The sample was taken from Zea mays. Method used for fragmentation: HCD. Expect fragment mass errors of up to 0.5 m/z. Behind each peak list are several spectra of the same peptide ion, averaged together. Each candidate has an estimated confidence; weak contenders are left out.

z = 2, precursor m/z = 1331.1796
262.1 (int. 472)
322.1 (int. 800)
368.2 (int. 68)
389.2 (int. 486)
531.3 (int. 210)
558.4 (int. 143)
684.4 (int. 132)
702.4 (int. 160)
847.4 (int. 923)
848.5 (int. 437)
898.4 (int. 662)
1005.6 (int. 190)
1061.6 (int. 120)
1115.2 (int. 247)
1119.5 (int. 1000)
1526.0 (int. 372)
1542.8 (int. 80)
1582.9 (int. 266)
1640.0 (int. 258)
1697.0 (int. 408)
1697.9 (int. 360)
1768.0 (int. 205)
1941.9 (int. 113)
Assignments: 262.1 -> y2+, 847.4 -> y7+, 1005.6 -> y9+, 1119.5 -> y11+, 1526.0 -> y15+, 1582.9 -> y16+, 1640.0 -> y17+, 1697.0 -> y18+, 1768.0 -> y19+, 1941.9 -> y21+, 322.1 -> b3+, 1542.8 -> b17+, 702.4 -> b7-H2O+, 1061.6 -> b12-H2O+, 848.5 -> y7+ M+1, 1697.9 -> y18+ M+1
Candidates:
* YGTIPTSSSAGGGPVPLGGASPLDFISR, fairly high, 90%
Formula: C118H185N31O39
Matched intensity: 76%
Residues whose order the peaks leave open: Y1-T3, I4-S7, P14-L17, A20-S21, P22-I26, S27-R28